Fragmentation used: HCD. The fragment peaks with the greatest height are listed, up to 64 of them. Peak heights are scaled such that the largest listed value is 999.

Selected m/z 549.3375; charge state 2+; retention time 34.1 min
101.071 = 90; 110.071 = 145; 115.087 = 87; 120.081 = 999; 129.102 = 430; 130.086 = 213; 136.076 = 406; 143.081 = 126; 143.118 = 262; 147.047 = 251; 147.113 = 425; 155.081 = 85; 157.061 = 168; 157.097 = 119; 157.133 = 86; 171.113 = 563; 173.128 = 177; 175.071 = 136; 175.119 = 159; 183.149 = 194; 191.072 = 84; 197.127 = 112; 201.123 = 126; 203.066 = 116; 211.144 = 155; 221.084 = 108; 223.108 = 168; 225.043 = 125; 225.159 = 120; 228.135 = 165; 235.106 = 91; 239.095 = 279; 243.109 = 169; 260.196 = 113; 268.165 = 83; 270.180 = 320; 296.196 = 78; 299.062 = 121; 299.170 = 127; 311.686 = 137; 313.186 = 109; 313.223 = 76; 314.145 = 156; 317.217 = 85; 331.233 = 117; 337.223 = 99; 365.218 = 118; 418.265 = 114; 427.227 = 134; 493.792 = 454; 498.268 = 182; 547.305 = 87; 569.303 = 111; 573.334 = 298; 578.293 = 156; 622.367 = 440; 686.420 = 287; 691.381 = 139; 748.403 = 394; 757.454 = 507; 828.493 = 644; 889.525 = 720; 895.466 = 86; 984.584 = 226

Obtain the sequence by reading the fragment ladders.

Charge 2+ and m/z 549.3375 put the neutral mass of the precursor at 1096.660 Da.

Reading the y ions from the C-terminus, with water plus a proton (19.018) as the start:
y1 147.113: +128.095 = K
y2 260.196: +113.083 = L/I
y3 331.233: +71.037 = A
y5 573.334: +242.101 = a gap that could be N + Q
y6 686.420: +113.086 = L/I
y7 757.454: +71.034 = A
y8 828.493: +71.039 = A
y ion 984.584: +156.091 = a gap that could be R, or G + V
The whole peptide (MH+) lies 113.08 above the last y ion, matching L/I

The b ladder begins at 1.007 (a proton) and is read from the N-terminus:
b2 171.113: +170.106 = a gap that could be A + V, or G + L/I
b3 270.180: +99.067 = V

Across the two ladders, b 171.113 to the complement of y 984.584: 57.02 = G

That gives LGVAAL[242.101 Da]ALK; these steps do not settle the rest. Any L could be I.

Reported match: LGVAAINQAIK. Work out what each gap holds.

NQ accounts for the 242.101 gap (calc. 242.102).
Calculated mass 1096.660 Da; observed 1096.660 Da.

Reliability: firm, 99%
Assignments:
ion	m/z
y8	828.493
b2	171.113
y7	757.454
y1-H2O	129.102
y1	147.113
b3	270.180
y5	573.334
y6	686.420
a2	143.118
y10	984.584
y1-NH3	130.086
int GVA	228.135
int NQA	314.145
int AINQ	427.227
int AIN	299.170
y3	331.233
y2	260.196
int QAI	313.186
Imm-Q	101.071
y3-H2O	313.223